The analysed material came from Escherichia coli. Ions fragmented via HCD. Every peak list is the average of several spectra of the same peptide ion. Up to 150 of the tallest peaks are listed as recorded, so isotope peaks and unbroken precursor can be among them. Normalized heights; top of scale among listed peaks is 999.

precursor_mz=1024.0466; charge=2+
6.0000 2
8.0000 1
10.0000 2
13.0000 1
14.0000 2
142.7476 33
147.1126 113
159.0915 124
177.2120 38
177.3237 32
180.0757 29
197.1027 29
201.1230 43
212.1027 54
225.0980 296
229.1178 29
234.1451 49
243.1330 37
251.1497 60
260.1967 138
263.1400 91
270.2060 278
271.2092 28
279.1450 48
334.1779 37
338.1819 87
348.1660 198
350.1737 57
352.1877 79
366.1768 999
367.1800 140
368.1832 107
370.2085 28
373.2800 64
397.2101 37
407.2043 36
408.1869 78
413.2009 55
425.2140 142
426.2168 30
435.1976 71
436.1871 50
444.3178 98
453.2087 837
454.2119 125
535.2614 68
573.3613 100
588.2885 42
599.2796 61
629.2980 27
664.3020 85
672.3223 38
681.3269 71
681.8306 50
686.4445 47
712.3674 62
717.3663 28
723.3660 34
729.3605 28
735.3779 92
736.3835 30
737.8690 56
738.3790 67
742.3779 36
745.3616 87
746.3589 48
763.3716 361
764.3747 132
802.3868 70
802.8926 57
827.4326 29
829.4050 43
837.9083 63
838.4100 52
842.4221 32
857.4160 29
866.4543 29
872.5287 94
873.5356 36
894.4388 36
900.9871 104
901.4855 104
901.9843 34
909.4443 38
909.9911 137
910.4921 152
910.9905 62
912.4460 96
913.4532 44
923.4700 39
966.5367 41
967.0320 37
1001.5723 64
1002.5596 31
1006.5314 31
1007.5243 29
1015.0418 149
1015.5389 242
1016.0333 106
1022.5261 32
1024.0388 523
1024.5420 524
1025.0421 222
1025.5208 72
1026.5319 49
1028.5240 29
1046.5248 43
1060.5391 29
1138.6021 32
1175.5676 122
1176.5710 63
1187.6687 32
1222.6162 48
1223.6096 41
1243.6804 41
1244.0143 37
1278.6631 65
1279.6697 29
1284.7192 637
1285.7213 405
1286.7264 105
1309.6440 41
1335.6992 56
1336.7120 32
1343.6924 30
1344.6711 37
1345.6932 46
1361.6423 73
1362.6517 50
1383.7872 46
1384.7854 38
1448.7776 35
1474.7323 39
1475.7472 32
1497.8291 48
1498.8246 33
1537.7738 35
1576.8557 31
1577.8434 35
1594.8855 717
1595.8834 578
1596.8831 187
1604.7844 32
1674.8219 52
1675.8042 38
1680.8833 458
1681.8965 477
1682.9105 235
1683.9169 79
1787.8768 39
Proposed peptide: DIHSPNVPSVEWIEALLK
Match probability: 99%
Also possible: none
Theoretical neutral mass: 2046.0786 Da
Bond coverage: 16 of 17
Source protein: 5-methyltetrahydropteroyltriglutamate--homocysteine methyltransferase (metE, P25665)
Protein's organism: Escherichia coli
Residues whose order the peaks leave open: S9-V10
Marked peaks:
147.1126 → y1
260.1967 → y2
373.2800 → y3
444.3178 → y4
573.3613 → y5
686.4445 → y6
872.5287 → y7
1001.5723 → y8
1187.6687 → y10
1284.7192 → y11
1383.7872 → y12
1497.8291 → y13
1594.8855 → y14
909.9911 → y16 2+
966.5367 → y17 2+
229.1178 → b2
366.1768 → b3
453.2087 → b4
664.3020 → b6
763.3716 → b7
1046.5248 → b10
1175.5676 → b11
588.2885 → b11 2+
1361.6423 → b12
681.3269 → b12 2+
1474.7323 → b13
737.8690 → b13 2+
802.3868 → b14 2+
1674.8219 → b15
837.9083 → b15 2+
1577.8434 → y14-NH3
900.9871 → y16-H2O 2+
348.1660 → b3-H2O
435.1976 → b4-H2O
745.3616 → b7-H2O
842.4221 → b8-H2O
1028.5240 → b10-H2O
672.3223 → b12-H2O 2+
729.3605 → b13-NH3 2+
201.1230 → a2
338.1819 → a3
425.2140 → a4
735.3779 → a7
1015.0418 → precursor-H2O 2+
1015.5389 → precursor-NH3 2+
1024.0388 → precursor 2+
197.1027 → internal-HS-CO
212.1027 → internal-PN
225.0980 → internal-HS
243.1330 → internal-IE
251.1497 → internal-IH
413.2009 → internal-PSVE
436.1871 → internal-HSPN
599.2796 → internal-PSVEW
712.3674 → internal-PSVEWI
159.0915 → imm. W
367.1800 → b3 iso1
426.2168 → a4 iso1
454.2119 → b4 iso1
681.8306 → b12 2+ iso1
736.3835 → a7 iso1
738.3790 → b13 2+ iso1
746.3589 → b7-H2O iso1
764.3747 → b7 iso1
802.8926 → b14 2+ iso1
838.4100 → b15 2+ iso1
873.5356 → y7 iso1
901.4855 → y16-H2O 2+ iso1
901.9843 → y16-H2O 2+ iso2
910.4921 → y16 2+ iso1
910.9905 → y16 2+ iso2
967.0320 → y17 2+ iso1
1002.5596 → y8 iso1
1016.0333 → precursor-NH3 2+ iso1
1024.5420 → precursor 2+ iso1
1025.0421 → precursor 2+ iso2
1176.5710 → b11 iso1
1285.7213 → y11 iso1
1286.7264 → y11 iso2
1362.6517 → b12 iso1
1384.7854 → y12 iso1
1475.7472 → b13 iso1
1498.8246 → y13 iso1
1595.8834 → y14 iso1
1596.8831 → y14 iso2
1675.8042 → b15 iso1